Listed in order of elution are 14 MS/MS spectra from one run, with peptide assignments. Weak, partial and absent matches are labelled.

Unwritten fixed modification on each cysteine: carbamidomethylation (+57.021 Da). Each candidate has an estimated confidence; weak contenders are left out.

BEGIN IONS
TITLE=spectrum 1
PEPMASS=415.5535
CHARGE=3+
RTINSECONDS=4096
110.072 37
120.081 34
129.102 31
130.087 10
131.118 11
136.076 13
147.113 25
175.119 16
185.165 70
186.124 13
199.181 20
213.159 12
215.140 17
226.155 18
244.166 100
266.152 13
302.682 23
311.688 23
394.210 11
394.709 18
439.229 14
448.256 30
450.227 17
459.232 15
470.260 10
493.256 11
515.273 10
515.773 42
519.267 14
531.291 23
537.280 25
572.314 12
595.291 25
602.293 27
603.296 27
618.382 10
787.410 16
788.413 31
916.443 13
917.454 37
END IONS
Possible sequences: {"LQHGTIM(+15.99)GFPK": "high, 99%"}
Error: +0.3 ppm
Explained intensity: 41%
Measured neutral mass: 1243.639 Da
Labelled peaks:
147.113 → y1
244.166 → y2
448.256 → y4
595.291 → y5
537.280 → b5
129.102 → y1-18
130.087 → y1-17
226.155 → y2-18
531.291 → y5-64
493.256 → y9-18^2
519.267 → b5-18
110.072 → imm(H)
120.081 → imm(F)

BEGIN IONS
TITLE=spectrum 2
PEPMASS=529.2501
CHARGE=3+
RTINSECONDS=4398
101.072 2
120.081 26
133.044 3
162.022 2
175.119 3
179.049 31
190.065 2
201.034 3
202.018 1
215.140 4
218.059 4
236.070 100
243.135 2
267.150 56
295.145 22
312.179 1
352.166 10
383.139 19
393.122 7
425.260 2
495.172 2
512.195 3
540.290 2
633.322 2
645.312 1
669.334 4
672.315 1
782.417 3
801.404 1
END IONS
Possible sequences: {"IETSDEEIEDLHR": "fairly high, 90%"}
Error: +1.1 ppm
Explained intensity: 7%
Measured neutral mass: 1584.728 Da
Labelled peaks:
175.119 → y1
312.179 → y2
425.260 → y3
540.290 → y4
669.334 → y5
782.417 → y6
672.315 → y11^2
243.135 → b2
215.140 → a2

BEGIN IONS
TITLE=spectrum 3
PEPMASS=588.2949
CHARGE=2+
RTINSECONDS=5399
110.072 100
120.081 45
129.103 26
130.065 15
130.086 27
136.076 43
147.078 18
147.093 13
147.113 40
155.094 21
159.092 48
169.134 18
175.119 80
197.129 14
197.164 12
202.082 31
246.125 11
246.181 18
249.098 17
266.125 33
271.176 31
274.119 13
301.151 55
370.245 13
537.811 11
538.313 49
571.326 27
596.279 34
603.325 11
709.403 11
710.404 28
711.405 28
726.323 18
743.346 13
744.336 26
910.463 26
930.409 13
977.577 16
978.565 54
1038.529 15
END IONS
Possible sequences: {"HQYDLSWVK": "high, 99%"}
Error: -1.6 ppm
Explained intensity: 40%
Measured neutral mass: 1174.575 Da
Labelled peaks:
147.113 → y1
246.181 → y2
910.463 → y7
1038.529 → y8
266.125 → b2
744.336 → b6
930.409 → b7
129.103 → y1-18
130.086 → y1-17
249.098 → b2-17
726.323 → b6-18
110.072 → imm(H)
136.076 → imm(Y)
159.092 → imm(W)

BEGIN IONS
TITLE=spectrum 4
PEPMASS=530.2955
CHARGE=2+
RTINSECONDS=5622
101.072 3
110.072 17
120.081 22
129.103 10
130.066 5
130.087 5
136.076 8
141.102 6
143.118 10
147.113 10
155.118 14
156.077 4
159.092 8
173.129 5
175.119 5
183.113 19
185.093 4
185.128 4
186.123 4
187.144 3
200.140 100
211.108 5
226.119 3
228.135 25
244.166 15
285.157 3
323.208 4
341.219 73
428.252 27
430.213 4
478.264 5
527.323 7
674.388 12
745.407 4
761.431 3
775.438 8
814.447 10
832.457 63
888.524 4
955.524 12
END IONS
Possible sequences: {"NLGTFVSPPK": "high, 99%"}
Error: +0.4 ppm
Explained intensity: 73%
Measured neutral mass: 1058.576 Da
Labelled peaks:
147.113 → y1
244.166 → y2
341.219 → y3
428.252 → y4
527.323 → y5
674.388 → y6
775.438 → y7
832.457 → y8
228.135 → b2
285.157 → b3
129.103 → y1-18
130.087 → y1-17
323.208 → y3-18
814.447 → y8-18
211.108 → b2-17
200.140 → a2
185.093 → int. SP
120.081 → imm(F)

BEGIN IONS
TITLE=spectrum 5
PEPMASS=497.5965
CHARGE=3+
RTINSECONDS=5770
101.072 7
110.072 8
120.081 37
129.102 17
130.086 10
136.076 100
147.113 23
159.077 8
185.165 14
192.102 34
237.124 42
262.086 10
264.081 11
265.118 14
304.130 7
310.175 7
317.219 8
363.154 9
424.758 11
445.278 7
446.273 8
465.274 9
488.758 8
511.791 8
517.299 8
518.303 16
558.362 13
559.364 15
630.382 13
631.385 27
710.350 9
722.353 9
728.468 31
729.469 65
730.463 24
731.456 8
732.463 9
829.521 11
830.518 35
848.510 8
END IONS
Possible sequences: {"TGFYSSPHLVQVR": "fairly high, 90%"}
Error: -0.1 ppm
Explained intensity: 26%
Measured neutral mass: 1489.768 Da
Labelled peaks:
848.510 → y7
424.758 → y7^2
511.791 → y9^2
159.077 → b2
101.072 → imm(Q)
110.072 → imm(H)
120.081 → imm(F)
136.076 → imm(Y)

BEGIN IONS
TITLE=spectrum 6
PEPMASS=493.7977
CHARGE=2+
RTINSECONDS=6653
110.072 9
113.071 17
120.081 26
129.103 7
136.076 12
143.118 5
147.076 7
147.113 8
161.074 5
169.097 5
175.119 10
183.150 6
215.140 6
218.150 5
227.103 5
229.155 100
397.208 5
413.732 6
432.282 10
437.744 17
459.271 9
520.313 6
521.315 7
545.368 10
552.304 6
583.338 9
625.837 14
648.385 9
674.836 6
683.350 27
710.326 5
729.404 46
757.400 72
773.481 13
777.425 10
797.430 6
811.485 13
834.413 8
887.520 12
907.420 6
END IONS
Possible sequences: {"VNDLLTLAK": "fairly high, 90%"}
Error: +0.1 ppm
Explained intensity: 12%
Measured neutral mass: 985.581 Da
Labelled peaks:
147.113 → y1
218.150 → y2
432.282 → y4
545.368 → y5
773.481 → y7
887.520 → y8
129.103 → y1-18

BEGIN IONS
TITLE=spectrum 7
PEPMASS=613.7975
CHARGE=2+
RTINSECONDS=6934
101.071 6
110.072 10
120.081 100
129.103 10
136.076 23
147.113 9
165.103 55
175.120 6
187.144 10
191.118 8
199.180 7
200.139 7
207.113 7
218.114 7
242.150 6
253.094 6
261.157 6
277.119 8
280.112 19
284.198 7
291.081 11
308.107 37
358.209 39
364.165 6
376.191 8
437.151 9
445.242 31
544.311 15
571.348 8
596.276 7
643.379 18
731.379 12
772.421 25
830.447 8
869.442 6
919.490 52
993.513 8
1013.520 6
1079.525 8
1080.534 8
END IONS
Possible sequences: {"FCFEVVSPNK": "high, 99%"}
Error: +0.2 ppm
Explained intensity: 62%
Measured neutral mass: 1225.580 Da
Labelled peaks:
147.113 → y1
261.157 → y2
358.209 → y3
445.242 → y4
544.311 → y5
643.379 → y6
772.421 → y7
919.490 → y8
1079.525 → y9
308.107 → b2
129.103 → y1-18
280.112 → a2
277.119 → int. FE
437.151 → int. CFE
120.081 → imm(F)
1080.534 → y9 13C

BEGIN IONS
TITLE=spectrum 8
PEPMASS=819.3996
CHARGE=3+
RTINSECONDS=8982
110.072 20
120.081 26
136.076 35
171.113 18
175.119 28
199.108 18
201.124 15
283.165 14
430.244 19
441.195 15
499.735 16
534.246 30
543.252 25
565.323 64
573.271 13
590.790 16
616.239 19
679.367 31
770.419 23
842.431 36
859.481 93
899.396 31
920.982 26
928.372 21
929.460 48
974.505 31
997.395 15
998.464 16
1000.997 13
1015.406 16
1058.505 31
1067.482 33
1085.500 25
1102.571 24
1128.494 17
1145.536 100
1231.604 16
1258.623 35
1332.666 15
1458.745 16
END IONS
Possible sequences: {"TPAQWRENSQLDTSPPCLGGNK": "low, 60%"}
Measured neutral mass: 2455.177 Da
Labelled peaks:
842.431 → y8
929.460 → y9
1145.536 → y11
573.271 → y11^2
1258.623 → y12
199.108 → b2
590.790 → b10-18^2
171.113 → a2

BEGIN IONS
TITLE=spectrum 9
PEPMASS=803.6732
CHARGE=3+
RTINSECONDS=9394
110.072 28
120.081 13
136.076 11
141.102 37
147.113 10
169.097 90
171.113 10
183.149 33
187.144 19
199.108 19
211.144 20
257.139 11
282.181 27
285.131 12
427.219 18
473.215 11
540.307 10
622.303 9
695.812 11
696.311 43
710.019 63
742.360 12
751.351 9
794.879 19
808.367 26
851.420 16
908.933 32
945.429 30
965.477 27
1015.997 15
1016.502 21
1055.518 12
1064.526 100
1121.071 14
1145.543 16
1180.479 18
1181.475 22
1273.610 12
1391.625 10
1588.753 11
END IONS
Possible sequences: {"HFFEITDDQFDFHTYCMR": "low, 60%"}
Measured neutral mass: 2407.998 Da
Labelled peaks:
285.131 → b2
257.139 → a2
110.072 → imm(H)
120.081 → imm(F)
136.076 → imm(Y)

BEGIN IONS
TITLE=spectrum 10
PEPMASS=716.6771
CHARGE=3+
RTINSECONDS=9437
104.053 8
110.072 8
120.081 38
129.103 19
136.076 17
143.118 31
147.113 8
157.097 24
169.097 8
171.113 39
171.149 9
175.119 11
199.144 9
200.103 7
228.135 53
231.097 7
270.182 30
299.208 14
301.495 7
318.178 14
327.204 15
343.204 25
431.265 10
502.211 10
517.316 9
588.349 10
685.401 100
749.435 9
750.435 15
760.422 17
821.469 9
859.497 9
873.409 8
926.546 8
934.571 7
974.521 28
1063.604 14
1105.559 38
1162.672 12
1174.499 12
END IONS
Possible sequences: {"EEPACNWFSTGALPAATVAR": "fairly high, 90%"}
Error: -0.5 ppm
Explained intensity: 29%
Measured neutral mass: 2147.009 Da
Labelled peaks:
175.119 → y1
517.316 → y5
588.349 → y6
685.401 → y7
343.204 → y7^2
926.546 → y10
231.097 → a2
120.081 → imm(F)

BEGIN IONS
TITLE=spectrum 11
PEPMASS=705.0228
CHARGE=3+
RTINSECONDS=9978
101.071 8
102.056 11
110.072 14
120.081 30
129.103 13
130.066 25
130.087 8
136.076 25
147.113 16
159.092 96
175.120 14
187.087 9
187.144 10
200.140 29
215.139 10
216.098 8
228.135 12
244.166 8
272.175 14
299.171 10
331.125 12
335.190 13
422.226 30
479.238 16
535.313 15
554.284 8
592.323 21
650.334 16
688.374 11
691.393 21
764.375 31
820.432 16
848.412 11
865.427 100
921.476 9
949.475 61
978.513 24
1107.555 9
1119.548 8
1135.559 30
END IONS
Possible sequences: {"NNIHLVEEWITNDISSTK": "high, 98%"}
Error: -1.0 ppm
Explained intensity: 80%
Measured neutral mass: 2112.047 Da
Labelled peaks:
147.113 → y1
335.190 → y3
422.226 → y4
535.313 → y5
650.334 → y6
764.375 → y7
865.427 → y8
978.513 → y9
479.238 → b4
592.323 → b5
691.393 → b6
820.432 → b7
949.475 → b8
1135.559 → b9
129.103 → y1-18
130.087 → y1-17
159.092 → y3-18^2
848.412 → y8-17
921.476 → a8
1107.555 → a9
187.144 → int. IT-28
200.140 → int. NI-28
215.139 → int. IT
216.098 → int. TN
228.135 → int. NI
331.125 → int. TND
102.056 → imm(E)
110.072 → imm(H)

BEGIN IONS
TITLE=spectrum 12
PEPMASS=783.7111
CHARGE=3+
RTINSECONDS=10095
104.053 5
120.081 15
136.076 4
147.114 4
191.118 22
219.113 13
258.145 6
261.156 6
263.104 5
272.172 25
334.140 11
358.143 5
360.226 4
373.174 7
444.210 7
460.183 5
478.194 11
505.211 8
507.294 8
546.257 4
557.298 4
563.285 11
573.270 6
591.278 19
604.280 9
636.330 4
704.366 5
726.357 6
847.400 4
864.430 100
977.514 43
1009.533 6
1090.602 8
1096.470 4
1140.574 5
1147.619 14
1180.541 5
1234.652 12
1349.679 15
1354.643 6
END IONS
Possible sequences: {"QHFPLGGDDEIMSSTLQQFAK": "low, 60%"}
Measured neutral mass: 2348.111 Da
Labelled peaks:
147.114 → y1
1009.533 → y9
1140.574 → y10
1096.470 → b10
104.053 → imm(M)
120.081 → imm(F)
Apparently also in the isolation window: AFDSGIIPMEFVNK/2 at m/z 784.40, with b2 219.113, y2 261.156, b3 334.140, y3 360.226, b5 478.194, y4 507.294, b6 591.278, b7 704.366, y7 864.430, y8 977.514, y9 1090.602, y10 1147.619, y11 1234.652, y12 1349.679

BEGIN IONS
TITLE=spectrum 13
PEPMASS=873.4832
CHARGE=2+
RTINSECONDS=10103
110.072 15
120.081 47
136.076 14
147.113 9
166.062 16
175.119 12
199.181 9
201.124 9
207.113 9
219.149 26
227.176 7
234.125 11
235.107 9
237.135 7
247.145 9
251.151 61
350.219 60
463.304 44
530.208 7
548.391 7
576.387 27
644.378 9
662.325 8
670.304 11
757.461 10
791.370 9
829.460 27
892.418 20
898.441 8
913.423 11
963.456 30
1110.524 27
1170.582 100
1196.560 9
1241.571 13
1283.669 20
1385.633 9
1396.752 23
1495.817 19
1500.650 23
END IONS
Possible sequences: {"IHVLLPEDFPELPAR": "fairly high, 90%"}
Error: +0.4 ppm
Explained intensity: 61%
Measured neutral mass: 1744.952 Da
Labelled peaks:
175.119 → y1
829.460 → y7
1170.582 → y10
1283.669 → y11
1396.752 → y12
1495.817 → y13
251.151 → b2
350.219 → b3
463.304 → b4
576.387 → b5
548.391 → a5
199.181 → int. LL-28
227.176 → int. LL
237.135 → int. HV
110.072 → imm(H)
120.081 → imm(F)
Apparently also in the isolation window: FVDGSMFATELENMR/2 at m/z 873.90, with b2 247.145, y6 791.370, y7 892.418, y8 963.456, y9 1110.524, y10 1241.571, y13 1500.650

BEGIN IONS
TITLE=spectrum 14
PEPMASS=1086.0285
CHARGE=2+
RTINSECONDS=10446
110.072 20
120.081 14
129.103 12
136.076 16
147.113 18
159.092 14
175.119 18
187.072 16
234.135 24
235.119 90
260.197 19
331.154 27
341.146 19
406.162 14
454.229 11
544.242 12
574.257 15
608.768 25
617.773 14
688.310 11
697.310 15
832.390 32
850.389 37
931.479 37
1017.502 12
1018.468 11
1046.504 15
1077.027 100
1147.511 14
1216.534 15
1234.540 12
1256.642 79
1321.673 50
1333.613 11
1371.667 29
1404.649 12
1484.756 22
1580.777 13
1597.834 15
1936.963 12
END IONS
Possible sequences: {"HPNEICVPMSVEFEELLK": "fairly high, 90%"}
Error: -0.7 ppm
Explained intensity: 55%
Measured neutral mass: 2170.042 Da
Labelled peaks:
147.113 → y1
260.197 → y2
1321.673 → y11
1580.777 → y13
1017.502 → y17^2
235.119 → b2
850.389 → b7
697.310 → b12^2
129.103 → y1-18
331.154 → b3-18
574.257 → b5-17
1147.511 → b10-18
688.310 → b12-18^2
1077.027 → precursor-18^2
341.146 → int. PNE
406.162 → int. EFE
454.229 → int. PNEI
544.242 → int. PMSVE
110.072 → imm(H)
120.081 → imm(F)
Apparently also in the isolation window: YPSHSFIGEESVAAGEGSILTDNPTWIIDPIDGTTNFVHR/4 at m/z 1086.53, with y1 175.119, y8 931.479, b9 1018.468, y9 1046.504, b11 1234.540, y11 1256.642, b12 1333.613, y12 1371.667, b13 1404.649, y13 1484.756, y14 1597.834

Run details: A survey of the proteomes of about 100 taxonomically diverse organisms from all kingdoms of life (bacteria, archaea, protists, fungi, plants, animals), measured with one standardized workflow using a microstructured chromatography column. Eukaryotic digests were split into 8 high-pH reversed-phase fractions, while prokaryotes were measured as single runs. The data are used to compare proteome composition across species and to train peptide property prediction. Recorded for this sample: organism: Gallus gallus; fraction: high-pH fraction 7. Digestion: trypsin. The peptide ions were fragmented by HCD; the mass spectrometer was Q Exactive.